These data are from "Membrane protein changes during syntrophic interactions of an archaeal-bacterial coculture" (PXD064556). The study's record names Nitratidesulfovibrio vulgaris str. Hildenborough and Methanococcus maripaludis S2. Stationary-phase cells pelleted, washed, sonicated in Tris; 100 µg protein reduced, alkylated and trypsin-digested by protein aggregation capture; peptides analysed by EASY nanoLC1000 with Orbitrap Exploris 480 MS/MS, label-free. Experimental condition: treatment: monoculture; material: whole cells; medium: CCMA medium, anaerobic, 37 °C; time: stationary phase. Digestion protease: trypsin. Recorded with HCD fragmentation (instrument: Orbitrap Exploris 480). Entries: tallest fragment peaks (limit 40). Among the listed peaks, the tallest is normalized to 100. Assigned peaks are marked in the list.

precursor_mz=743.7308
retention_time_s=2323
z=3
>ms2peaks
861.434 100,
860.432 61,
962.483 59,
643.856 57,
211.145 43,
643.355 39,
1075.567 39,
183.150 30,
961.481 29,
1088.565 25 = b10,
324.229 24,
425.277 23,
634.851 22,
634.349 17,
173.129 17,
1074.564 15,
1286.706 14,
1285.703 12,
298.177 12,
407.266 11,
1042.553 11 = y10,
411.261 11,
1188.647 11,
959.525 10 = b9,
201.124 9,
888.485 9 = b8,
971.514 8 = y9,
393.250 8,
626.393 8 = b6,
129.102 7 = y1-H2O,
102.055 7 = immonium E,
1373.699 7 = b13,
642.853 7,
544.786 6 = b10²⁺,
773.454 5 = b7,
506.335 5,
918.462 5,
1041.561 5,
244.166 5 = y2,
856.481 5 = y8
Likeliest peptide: AAIKELFDAEVADIN[-17.0265]TSITPK [very low]